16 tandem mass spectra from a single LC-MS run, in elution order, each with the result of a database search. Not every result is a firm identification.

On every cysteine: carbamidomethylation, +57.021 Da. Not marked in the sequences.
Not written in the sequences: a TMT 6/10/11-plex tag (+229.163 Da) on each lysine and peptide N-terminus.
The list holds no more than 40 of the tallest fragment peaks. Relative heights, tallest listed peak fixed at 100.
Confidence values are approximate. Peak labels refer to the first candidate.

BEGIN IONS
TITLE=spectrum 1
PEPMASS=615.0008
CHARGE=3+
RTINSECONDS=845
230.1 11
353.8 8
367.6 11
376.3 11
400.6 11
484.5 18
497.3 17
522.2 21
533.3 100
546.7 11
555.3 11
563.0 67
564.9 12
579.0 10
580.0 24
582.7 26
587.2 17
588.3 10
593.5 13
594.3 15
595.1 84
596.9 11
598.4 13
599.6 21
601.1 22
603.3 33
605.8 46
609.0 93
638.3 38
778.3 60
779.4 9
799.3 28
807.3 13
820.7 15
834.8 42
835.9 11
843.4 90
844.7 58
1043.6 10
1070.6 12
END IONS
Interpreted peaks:
b2^2	367.6
b5^2	533.3
y11^2	555.3
y5	563.0
b1	587.2
b7^2	605.8
precursor-H2O^3	609.0
y8	778.3
y8 13C	779.4
b11^2	799.3
b12^2	834.8
Putative IDs: {"KFPPDGSAPYGAR with a sodium ion in place of a proton (+21.982 Da); the site is not settled": "fairly high"}

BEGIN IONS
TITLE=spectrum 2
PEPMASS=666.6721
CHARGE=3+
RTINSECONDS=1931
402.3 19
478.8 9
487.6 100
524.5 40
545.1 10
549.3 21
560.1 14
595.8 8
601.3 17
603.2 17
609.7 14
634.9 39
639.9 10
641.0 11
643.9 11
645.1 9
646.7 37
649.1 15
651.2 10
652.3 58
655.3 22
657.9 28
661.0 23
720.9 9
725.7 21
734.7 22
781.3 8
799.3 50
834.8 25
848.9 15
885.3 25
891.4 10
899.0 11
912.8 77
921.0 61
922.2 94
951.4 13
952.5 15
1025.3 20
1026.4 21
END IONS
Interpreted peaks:
y3	402.3
b7^2	524.5
y9^2	545.1
b3	549.3
b8^2	560.1
b9^2	609.7
precursor-H2O^3	661.0
y12^2 or b11-H2O^2	725.7
b11^2	734.7
y6	781.3
b12^2	799.3
y14^2	834.8
b13^2	848.9
b14^2	912.8
y8	951.4
Putative IDs: {"TSMPYTDAVIHEVQR + a sodium ion in place of a proton (+21.982 Da) (site open)": "fairly high"}

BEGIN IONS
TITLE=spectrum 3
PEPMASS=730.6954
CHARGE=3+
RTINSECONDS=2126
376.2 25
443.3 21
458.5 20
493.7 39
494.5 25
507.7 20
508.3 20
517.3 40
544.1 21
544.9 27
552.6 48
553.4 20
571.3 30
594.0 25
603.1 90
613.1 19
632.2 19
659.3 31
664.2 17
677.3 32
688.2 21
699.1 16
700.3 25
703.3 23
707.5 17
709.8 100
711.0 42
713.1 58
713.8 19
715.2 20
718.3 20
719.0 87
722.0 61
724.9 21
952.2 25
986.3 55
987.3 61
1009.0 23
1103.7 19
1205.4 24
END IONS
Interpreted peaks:
y9^2	493.7
y5 or y10^2	544.1
b9^2	603.1
y6	659.3
y13^2	688.2
precursor-H2O^3	724.9
b16^2	952.2
y9	986.3
b17^2	1009.0
Putative IDs: {"PMPFNSEATPTEDGAQLR": "fairly high"}
Explained intensity: 25%
Stretches of unproven order: P1-N5, S6-T9, P10-E12, D13-Q16

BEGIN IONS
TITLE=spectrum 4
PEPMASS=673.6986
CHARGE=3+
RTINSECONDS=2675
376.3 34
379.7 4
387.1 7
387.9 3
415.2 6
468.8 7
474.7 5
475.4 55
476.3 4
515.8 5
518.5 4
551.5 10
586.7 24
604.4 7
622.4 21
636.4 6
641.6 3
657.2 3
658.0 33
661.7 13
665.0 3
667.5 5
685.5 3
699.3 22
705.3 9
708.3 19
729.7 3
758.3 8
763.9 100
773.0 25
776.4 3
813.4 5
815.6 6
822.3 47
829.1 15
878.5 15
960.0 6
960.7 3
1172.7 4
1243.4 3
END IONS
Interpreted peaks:
y1	376.3
y2	475.4
y2 13C	476.3
b7^2	551.5
b8^2	586.7
b9^2	622.4
b10^2	658.0
b11-H2O^2	699.3
y4	705.3
b11^2 or y11-H2O^2	708.3
b12-H2O^2	763.9
b12^2 or y12-H2O^2	773.0
y5	776.4
b13-H2O^2	813.4
b13^2	822.3
b8	1172.7
Putative IDs: {"NLEPEW(diox)AAAATEVK": "medium"}

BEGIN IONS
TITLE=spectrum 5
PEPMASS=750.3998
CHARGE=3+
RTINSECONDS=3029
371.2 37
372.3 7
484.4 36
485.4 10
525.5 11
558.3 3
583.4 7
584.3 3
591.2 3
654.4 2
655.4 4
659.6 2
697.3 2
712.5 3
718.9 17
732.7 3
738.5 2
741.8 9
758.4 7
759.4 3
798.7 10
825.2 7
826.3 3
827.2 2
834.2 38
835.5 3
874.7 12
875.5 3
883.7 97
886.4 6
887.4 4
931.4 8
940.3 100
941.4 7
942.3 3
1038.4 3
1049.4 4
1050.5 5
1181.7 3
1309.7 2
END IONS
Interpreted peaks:
y3	371.2
y3 13C	372.3
y4	484.4
y4 13C	485.4
y10-H2O^2 or b7^2	525.5
b3	558.3
y5	583.4
y5 13C	584.3
y6	654.4
b9^2	655.4
b5	758.4
b5 13C	759.4
b12^2	798.7
b13^2	834.2
b14-H2O^2	874.7
b14^2	883.7
y9 or b15^2	940.3
b7	1050.5
b9	1309.7
Putative IDs: {"TQVTVQ(deam)YMQDNGAVIPVR": "medium", "TQVTVQYMQDN(deam)GAVIPVR": "very low"}
The fragments leave the site open.

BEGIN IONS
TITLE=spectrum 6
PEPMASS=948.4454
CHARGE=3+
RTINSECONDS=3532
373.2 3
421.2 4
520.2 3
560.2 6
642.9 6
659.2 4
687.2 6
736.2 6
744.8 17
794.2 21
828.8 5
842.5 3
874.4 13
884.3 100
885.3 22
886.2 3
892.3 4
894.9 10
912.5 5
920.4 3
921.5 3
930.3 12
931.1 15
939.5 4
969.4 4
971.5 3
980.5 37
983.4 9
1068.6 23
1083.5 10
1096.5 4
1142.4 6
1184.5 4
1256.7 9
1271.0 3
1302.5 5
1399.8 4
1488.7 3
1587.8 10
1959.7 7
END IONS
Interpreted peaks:
y5	560.2
y6	659.2
b11^2	744.8
b12^2	794.2
b13^2	874.4
y8	884.3
y8 13C	885.3
b14^2	931.1
b15-H2O^2	971.5
b15^2	980.5
y9	983.4
b18^2	1142.4
y11	1256.7
b21^2	1271.0
b9	1302.5
b11	1488.7
b12	1587.8
b15	1959.7
Putative IDs: {"YCVGDEVSM(diox)ADVCLVPQVANAER": "very low"}

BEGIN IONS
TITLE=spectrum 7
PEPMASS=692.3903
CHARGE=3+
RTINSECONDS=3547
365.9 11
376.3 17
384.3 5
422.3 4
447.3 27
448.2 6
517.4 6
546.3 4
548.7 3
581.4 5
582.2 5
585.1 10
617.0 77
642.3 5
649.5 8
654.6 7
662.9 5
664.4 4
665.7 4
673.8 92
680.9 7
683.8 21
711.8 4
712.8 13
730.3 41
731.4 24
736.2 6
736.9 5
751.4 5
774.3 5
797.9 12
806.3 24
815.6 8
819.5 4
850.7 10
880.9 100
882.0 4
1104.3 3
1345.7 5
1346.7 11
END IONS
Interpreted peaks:
y5^2	365.9
y1	376.3
y6^2	422.3
y2	447.3
y2 13C	448.2
b7^2	517.4
y3	546.3
b8^2	581.4
b9^2	617.0
b10-H2O^2	664.4
b10^2	673.8
b11-H2O^2	712.8
y5	730.3
y5 13C	731.4
b13-H2O^2 or b13-NH3^2	806.3
b14^2 or y13-H2O^2	850.7
b10	1345.7
Putative IDs: {"AGEQSW(diox)IQALPSVAK": "very low"}

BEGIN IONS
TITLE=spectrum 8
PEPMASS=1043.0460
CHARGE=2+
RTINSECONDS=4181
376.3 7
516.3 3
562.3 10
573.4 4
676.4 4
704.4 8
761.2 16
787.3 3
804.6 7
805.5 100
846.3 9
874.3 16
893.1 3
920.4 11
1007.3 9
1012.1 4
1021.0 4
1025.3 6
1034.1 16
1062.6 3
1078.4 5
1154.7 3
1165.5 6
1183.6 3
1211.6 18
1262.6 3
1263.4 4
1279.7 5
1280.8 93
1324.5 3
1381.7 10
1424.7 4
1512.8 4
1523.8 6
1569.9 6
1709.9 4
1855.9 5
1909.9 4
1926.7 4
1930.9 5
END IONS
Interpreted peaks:
y1	376.3
b3	516.3
y2	562.3
b4	573.4
a5	676.4
b5	704.4
b6	761.2
y5-H2O	787.3
y5	805.5
a7	846.3
b7	874.3
y15^2	893.1
y6	920.4
y7	1007.3
precursor-H2O^2	1034.1
b9	1078.4
y8	1154.7
b10	1165.5
y9	1211.6
b11-H2O	1262.6
b11-NH3	1263.4
b11	1280.8
y10	1324.5
y11	1381.7
b13	1424.7
y12	1512.8
b14	1523.8
y13	1569.9
b15	1709.9
Putative IDs: {"ATNGMGIGFSN(deam)GSVWK": "high"}
Explained intensity: 88%
Stretches of unproven order: T2-N3, G12-S13

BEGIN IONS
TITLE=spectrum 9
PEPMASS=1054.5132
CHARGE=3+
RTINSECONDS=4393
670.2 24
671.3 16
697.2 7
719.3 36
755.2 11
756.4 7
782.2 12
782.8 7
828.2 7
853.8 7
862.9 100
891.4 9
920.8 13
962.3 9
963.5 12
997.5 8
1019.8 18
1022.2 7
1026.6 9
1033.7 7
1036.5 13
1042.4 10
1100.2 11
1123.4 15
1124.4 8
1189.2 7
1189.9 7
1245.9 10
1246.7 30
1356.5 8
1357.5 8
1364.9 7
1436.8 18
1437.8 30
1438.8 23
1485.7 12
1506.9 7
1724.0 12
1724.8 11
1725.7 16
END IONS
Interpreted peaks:
y6	670.2
y13^2	719.3
b4	755.2
b13-H2O^2	853.8
b13^2	862.9
y18^2	1019.8
b7	1036.5
b8	1123.4
b8 13C	1124.4
b19^2	1189.9
b20^2	1245.9
y13	1436.8
Putative IDs: {"CYDSPPSSPEM(ox)N(deam)IPSLNNQLPVDAIR as its M+1 isotope": "very low", "CYDSPPSSPEM(ox)NIPSLNN(deam)QLPVDAIR as its M+1 isotope": "very low", "CYDSPPSSPEM(ox)NIPSLNNQ(deam)LPVDAIR as its M+1 isotope": "very low"}

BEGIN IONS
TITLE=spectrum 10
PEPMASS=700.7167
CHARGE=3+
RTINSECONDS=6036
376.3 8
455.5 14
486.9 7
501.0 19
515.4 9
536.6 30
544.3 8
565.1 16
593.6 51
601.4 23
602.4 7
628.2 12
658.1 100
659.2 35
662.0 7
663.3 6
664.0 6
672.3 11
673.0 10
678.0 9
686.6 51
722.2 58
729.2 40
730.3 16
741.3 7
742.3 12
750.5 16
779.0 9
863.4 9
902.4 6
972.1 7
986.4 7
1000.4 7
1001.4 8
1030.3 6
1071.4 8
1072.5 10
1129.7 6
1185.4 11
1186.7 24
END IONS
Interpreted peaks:
y1	376.3
y9^2	515.4
b8^2	536.6
y3	544.3
b9^2	565.1
b10^2	593.6
y4	601.4
y4 13C	602.4
b4	628.2
y5	658.1
y5 13C	659.2
b11^2	686.6
b12^2	722.2
y6	729.2
y6 13C	730.3
b5	741.3
b13^2	750.5
b14^2	779.0
b16^2	863.4
b7	1000.4
b8	1071.4
b10	1185.4
Putative IDs: {"VDAILCVAGGWAGGN(-nh3)AK": "medium"}

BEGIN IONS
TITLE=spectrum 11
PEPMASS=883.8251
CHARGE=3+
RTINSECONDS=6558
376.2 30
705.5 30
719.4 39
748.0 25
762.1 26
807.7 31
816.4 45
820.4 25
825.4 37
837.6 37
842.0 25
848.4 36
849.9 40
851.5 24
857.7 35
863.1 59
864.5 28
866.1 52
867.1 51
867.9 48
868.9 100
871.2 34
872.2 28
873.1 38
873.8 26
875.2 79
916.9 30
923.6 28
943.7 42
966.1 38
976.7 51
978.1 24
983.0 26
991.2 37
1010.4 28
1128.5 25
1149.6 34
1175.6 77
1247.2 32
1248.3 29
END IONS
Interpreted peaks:
y1	376.2
b5	719.4
y5	816.4
y13^2	837.6
y14^2	873.1
y15^2	916.9
y16^2	966.1
b8	976.7
b20-H2O^2	1128.5
y8	1149.6
y20^2	1175.6
Putative IDs: {"APSFSVSAPQVSIPDVNVNLK with a sodium ion in place of a proton (+21.982 Da) (unlocalised)": "low"}

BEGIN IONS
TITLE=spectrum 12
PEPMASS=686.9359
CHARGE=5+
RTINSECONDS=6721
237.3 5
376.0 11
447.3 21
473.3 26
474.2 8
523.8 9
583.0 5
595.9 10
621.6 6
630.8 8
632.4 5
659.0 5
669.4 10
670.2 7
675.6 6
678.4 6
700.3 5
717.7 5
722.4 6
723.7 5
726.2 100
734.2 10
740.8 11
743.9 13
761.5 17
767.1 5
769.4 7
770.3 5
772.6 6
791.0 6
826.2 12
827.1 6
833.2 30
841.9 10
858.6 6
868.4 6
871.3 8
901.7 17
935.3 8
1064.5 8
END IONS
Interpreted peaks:
y2^2	237.3
y1 or b4^2	376.0
y2	473.3
y2 13C	474.2
y8^2	595.9
y9^2	669.4
y10^2	734.2
y11^2	769.4
y12^2	826.2
b6	935.3
Putative IDs: {"CCAEANPPACYGTVLAEFQPLVEEPK with a sodium ion in place of a proton (+21.982 Da) (unlocalised)": "low"}

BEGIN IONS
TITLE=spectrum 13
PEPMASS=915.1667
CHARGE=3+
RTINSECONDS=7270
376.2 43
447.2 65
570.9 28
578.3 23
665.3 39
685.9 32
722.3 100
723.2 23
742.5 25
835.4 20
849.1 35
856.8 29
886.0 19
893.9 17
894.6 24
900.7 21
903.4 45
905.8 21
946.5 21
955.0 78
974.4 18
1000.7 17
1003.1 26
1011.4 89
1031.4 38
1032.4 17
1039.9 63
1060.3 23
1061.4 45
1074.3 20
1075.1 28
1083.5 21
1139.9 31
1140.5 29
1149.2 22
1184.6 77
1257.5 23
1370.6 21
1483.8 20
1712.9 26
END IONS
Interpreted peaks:
y1	376.2
y2	447.2
y3	578.3
y4	665.3
b10^2	685.9
y5	722.3
y5 13C	723.2
b11^2	742.5
y6	835.4
b13^2	856.8
y15^2	886.0
b14^2	905.8
b15^2	955.0
b6	974.4
b16^2	1011.4
y8	1031.4
y8 13C	1032.4
b17^2	1039.9
b7	1061.4
b18^2	1083.5
b19-H2O^2	1139.9
b19^2	1149.2
b20^2	1184.6
b9	1257.5
b10	1370.6
b11	1483.8
b13	1712.9
Putative IDs: {"Q(deam)WVDQSSPVLLDNPVLGSMAK": "medium", "QWVDQ(deam)SSPVLLDNPVLGSMAK": "very low"}
The fragments leave the site open.

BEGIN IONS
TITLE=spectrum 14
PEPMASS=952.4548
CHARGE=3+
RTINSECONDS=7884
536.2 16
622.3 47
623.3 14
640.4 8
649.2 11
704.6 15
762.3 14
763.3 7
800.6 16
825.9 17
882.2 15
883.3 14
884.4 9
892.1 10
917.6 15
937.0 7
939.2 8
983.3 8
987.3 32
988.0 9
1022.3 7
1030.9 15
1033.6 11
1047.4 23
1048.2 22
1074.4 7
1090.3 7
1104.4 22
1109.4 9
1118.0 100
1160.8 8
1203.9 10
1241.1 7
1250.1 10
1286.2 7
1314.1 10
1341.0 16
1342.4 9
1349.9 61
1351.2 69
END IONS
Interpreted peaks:
y2	536.2
b4	622.3
b4 13C	623.3
y3	649.2
y9^2	704.6
y4	762.3
y4 13C	763.3
b13^2	800.6
y11^2	825.9
b14^2	882.2
b15^2	917.6
b16^2	983.3
y14^2	987.3
y6	1022.3
y15^2	1030.9
b17^2	1047.4
y16^2	1074.4
b18^2	1104.4
y17^2	1118.0
b19^2	1160.8
y19^2	1203.9
Putative IDs: {"GYGDSSSPPEIEEYAMELLCK with a sodium ion in place of a proton (+21.982 Da) (unlocalised)": "fairly high"}

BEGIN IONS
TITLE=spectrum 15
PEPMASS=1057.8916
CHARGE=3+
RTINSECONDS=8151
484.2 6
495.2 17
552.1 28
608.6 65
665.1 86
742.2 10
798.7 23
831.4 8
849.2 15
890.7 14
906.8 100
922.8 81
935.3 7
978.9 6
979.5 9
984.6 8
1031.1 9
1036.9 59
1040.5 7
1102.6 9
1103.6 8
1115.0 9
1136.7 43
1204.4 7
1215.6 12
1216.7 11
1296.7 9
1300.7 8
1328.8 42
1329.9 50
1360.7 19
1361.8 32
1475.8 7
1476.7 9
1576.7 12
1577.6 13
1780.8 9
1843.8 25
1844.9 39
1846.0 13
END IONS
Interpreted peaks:
b6^2	495.2
b7^2	552.1
b8^2	608.6
b9^2	665.1
b11^2	742.2
b12^2	798.7
y7	831.4
b13^2	849.2
b14^2	906.8
y17^2	922.8
b15^2	935.3
y18^2	978.9
b16^2	984.6
b7	1102.6
b18^2	1115.0
y10	1204.4
b8	1215.6
b8 13C	1216.7
a9	1300.7
b9	1328.8
y12	1360.7
y13	1475.8
y14	1576.7
y14 13C	1577.6
y17	1843.8
Putative IDs: {"RVPFMELIIPGITN(deam)GVEMLNNM(ox)PSPR": "medium", "RVPFMELIIPGITN(deam)GVEM(ox)LNNMPSPR": "very low"}
The fragments leave the site open.

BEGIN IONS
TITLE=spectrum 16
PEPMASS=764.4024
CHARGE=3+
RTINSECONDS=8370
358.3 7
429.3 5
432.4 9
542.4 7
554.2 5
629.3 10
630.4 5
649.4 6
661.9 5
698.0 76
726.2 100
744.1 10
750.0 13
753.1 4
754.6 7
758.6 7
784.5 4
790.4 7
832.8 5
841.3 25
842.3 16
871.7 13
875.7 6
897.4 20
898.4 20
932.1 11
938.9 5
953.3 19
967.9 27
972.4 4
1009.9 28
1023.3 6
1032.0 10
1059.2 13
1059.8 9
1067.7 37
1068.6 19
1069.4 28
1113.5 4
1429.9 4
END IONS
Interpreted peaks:
b1	358.3
b2	429.3
b6^2	432.4
b3	542.4
b8^2	554.2
b4	629.3
b4 13C	630.4
y11^2	649.4
b11^2	698.0
b5	726.2
b12^2	754.6
precursor-H2O^3	758.6
y6	784.5
b14^2	871.7
y15^2	875.7
y7	897.4
y16^2	932.1
b15^2	953.3
y17^2	967.9
b16^2	1009.9
b17^2	1059.2
y9	1113.5
Putative IDs: {"QALSPDMLATDLAYYLVR with a sodium ion in place of a proton (+21.982 Da) (unlocalised)": "fairly high"}

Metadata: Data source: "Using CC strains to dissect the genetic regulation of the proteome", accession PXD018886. Sample organism: Mus musculus. Liver proteomes from male and female mice of 58 Collaborative Cross inbred strains were profiled to study genetic and sex regulation of protein abundance and map protein QTLs. Samples were multiplexed in twelve TMT11plex sets with a pooled reference channel, each fractionated before LC-MS/MS. The sample: material: liver; strain: Collaborative Cross inbred strains (mixed); mixed: 10 Collaborative Cross mice of both sexes plus pooled reference channel. Enzyme used for proteolysis: trypsin. Acquisition details: instrument Orbitrap Fusion Lumos, fragmentation CID. Fragment masses are of low resolution, good to about 0.5 m/z.